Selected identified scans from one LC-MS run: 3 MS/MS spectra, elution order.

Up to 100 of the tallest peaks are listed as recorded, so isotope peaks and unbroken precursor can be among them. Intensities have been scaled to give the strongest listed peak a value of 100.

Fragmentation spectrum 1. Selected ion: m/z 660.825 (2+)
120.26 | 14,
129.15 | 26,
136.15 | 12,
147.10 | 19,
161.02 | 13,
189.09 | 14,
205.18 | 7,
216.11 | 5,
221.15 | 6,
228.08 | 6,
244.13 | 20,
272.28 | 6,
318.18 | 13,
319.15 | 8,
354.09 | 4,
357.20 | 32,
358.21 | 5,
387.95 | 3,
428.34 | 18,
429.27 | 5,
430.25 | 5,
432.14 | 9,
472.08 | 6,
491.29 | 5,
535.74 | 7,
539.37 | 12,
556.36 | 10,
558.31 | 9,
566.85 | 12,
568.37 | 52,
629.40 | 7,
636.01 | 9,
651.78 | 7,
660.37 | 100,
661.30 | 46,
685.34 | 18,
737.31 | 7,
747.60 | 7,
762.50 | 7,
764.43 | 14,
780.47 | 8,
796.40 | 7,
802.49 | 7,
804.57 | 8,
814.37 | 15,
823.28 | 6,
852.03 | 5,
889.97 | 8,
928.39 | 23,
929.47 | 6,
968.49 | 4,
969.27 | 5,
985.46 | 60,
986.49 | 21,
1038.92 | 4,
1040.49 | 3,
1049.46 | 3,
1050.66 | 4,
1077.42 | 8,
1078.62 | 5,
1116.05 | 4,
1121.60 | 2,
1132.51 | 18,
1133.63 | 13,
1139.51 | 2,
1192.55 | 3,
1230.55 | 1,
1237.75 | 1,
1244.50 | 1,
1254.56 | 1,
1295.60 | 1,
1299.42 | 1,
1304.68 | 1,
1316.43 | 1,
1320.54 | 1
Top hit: STFGNEEQAPLK 99%
Elemental formula: C57H89N15O21; Explained intensity: 45%; Cleavages seen: 9 of 11; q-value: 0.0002; Measured neutral mass: 1319.635 Da
Peak annotations: 129.15 y1-18 | 147.10 y1 | 161.02 a2 | 189.09 b2 | 318.18 b3-18 | 357.20 y3 | 358.21 y3 M+1 | 428.34 y4 | 429.27 y4 M+1 | 539.37 y5-17 | 556.36 y5 | 566.85 y10^2 | 651.78 precursor-18^2 | 685.34 y6 | 737.31 a7 | 796.40 y7-18 | 814.37 y7 | 928.39 y8 | 929.47 y8 M+1 | 968.49 y9-17 | 985.46 y9 | 986.49 y9 M+1 | 1132.51 y10 | 1133.63 y10 M+1

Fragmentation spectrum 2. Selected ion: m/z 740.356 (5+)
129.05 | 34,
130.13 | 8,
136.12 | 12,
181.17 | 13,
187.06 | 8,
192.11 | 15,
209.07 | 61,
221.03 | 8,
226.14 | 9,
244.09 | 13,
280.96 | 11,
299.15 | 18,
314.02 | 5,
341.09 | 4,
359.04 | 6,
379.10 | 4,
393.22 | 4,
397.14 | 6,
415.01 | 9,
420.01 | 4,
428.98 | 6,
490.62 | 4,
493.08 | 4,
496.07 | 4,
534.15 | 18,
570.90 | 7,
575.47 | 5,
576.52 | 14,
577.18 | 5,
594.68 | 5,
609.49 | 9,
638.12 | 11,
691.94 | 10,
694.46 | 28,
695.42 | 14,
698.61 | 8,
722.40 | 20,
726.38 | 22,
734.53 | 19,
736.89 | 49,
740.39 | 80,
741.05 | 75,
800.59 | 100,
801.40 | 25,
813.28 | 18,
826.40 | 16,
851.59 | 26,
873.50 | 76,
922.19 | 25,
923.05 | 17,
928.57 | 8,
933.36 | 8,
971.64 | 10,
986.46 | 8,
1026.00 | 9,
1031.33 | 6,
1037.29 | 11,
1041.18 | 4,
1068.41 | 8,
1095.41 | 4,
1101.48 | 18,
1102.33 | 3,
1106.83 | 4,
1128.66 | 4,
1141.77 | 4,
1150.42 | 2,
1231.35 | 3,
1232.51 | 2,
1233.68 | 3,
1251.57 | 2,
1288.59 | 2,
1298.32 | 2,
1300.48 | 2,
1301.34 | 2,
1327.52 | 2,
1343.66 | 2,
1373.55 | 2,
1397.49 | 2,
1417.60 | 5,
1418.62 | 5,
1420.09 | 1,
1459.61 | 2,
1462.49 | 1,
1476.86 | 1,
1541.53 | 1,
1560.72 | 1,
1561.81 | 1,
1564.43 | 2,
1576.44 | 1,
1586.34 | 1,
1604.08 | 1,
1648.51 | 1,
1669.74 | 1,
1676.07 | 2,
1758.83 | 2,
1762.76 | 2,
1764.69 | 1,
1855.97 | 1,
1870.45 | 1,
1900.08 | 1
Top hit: AHSTVETERLDQEEMVDKPDIGSYERHQIER 99%
Elemental formula: C154H245N47O57S; Explained intensity: 37%; Cleavages seen: 10 of 30; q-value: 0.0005; Measured neutral mass: 3696.744 Da
Peak annotations: 136.12 immonium Y | 181.17 a2 | 209.07 b2 | 379.10 b4-18 | 397.14 b4 | 420.01 y6^2 | 496.07 b5 | 638.12 y10^2 | 691.94 y17^3 | 694.46 y11^2 or b18-18^3 | 726.38 b7 | 736.89 precursor-18^5 | 800.59 y13^2 | 813.28 b14^2 | 922.19 y15^2 | 928.57 b16^2 | 971.64 y16^2 | 1037.29 y17^2 | 1041.18 b18-18^2 | 1068.41 y26^3 | 1101.48 y18^2 or y27^3

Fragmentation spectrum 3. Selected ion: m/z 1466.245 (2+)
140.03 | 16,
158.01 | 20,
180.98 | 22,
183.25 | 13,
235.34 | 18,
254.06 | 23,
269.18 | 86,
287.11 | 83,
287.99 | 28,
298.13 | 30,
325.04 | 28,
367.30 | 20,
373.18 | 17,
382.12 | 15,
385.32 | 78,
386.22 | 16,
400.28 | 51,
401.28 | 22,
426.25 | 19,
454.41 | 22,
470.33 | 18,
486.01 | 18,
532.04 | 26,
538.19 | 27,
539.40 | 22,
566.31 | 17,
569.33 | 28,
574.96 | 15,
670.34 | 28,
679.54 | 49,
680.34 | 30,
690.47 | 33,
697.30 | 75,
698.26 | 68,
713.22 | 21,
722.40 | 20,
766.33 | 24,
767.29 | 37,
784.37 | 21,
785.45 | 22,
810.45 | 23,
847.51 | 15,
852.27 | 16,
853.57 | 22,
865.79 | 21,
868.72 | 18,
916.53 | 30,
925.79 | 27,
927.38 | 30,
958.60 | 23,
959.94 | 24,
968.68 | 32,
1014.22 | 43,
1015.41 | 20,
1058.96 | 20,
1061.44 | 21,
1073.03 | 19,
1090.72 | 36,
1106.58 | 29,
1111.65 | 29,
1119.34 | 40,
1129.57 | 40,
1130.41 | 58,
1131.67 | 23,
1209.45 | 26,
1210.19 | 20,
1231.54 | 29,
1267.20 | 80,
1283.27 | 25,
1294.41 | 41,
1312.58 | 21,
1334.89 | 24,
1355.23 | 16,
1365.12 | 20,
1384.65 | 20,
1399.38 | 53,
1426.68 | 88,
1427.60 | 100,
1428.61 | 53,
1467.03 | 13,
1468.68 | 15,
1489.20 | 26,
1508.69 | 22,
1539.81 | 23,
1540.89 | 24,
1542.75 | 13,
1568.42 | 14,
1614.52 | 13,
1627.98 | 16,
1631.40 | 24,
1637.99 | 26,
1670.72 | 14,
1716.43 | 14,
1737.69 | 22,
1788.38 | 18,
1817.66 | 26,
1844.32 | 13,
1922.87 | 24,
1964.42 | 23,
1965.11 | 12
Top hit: GTQLPTVSPSPPVMIPTVPHTEYIEGSP 90%
Elemental formula: C132H207N31O42S; Explained intensity: 19%; Cleavages seen: 9 of 27; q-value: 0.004; Measured neutral mass: 2930.475 Da
Peak annotations: 269.18 b3-18 | 287.11 b3 | 400.28 b4 | 697.30 b7 | 784.37 b8 | 853.57 a9 | 968.68 b10 | 1129.57 y10 | 1426.68 y13 | 1539.81 y14 | 1540.89 y14 M+1 | 1670.72 y15

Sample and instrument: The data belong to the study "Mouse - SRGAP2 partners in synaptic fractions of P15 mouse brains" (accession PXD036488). The sample is from Mus musculus. The study identifies proteins that form complexes with SRGAP2 in developing synapses. Recorded for this sample: strain: Swiss; material: brain synaptic membrane fraction; time: postnatal day 15; extract: co-immunoprecipitation, on-bead tryptic digest. The digesting enzyme was trypsin. The fragmentation method was HCD, and the measurements were made on Orbitrap Fusion. Fragment masses are of low resolution, good to about 0.5 m/z.